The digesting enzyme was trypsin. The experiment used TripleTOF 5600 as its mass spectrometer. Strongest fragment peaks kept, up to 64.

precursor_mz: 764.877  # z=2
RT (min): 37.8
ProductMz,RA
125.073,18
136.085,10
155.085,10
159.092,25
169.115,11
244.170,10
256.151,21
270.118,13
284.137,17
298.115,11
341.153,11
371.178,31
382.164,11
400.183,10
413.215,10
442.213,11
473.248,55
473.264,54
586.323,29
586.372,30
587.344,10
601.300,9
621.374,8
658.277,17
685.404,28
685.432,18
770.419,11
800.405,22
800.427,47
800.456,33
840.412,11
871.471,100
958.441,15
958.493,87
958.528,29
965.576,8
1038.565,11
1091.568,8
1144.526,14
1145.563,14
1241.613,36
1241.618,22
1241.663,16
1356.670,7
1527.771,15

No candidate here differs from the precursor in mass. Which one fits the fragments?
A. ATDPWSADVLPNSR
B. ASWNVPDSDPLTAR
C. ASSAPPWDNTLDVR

A, i.e. ATDPWSADVLPNSR.

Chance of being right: 99%
What each peak is: 155.085: b2-H2O, 159.092: Imm-W, 270.118: b3-H2O, 284.137: int PW, 442.213: int PWSA, 473.248: y4, 586.323: y5, 658.277: b6, 685.404: y6, 800.427: y7, 871.471: y8, 958.493: y9, 1241.618: y11, 1356.670: y12